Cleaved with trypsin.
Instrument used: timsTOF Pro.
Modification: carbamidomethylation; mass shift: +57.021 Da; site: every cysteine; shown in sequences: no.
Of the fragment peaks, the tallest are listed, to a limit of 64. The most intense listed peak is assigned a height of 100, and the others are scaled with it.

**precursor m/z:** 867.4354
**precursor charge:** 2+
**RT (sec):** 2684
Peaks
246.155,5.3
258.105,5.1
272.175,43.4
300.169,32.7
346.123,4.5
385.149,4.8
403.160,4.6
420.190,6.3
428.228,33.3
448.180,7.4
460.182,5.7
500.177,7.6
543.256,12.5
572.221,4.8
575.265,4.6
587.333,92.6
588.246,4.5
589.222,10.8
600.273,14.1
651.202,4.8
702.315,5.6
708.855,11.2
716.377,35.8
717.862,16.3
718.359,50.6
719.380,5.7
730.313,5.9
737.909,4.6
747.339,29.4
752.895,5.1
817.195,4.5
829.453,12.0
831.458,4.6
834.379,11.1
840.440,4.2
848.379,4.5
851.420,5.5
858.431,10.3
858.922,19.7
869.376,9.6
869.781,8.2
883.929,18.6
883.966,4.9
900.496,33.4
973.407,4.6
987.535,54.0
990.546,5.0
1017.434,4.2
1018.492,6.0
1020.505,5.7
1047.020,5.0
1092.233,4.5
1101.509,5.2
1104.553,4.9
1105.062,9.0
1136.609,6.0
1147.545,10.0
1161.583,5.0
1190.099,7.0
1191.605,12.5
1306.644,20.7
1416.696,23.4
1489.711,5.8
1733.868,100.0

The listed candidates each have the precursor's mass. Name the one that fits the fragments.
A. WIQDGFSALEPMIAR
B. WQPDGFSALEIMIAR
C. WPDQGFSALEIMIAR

Option A. The number of matched b and y ions is 17 for A, 1 for B and 1 for C.

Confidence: 0.99
Ions assigned: y2 at 246.155 | a2 at 272.175 | b2 at 300.169 | b3 at 428.228 | int(QDGF) at 448.180 | b4 at 543.256 | y5 at 587.333 | b5 at 600.273 | y13-H2O(2+) at 708.855 | y6 at 716.377 | y13(2+) at 717.862 | b6-NH3 at 730.313 | b6 at 747.339 | y7 at 829.453 | b7 at 834.379 | precursor-H2O(2+) at 858.431 | precursor-NH3(2+) at 858.922 | y8 at 900.496 | y9 at 987.535 | b9 at 1018.492 | b10 at 1147.545 | y11 at 1191.605 | y12 at 1306.644 | y13-H2O at 1416.696 | precursor at 1733.868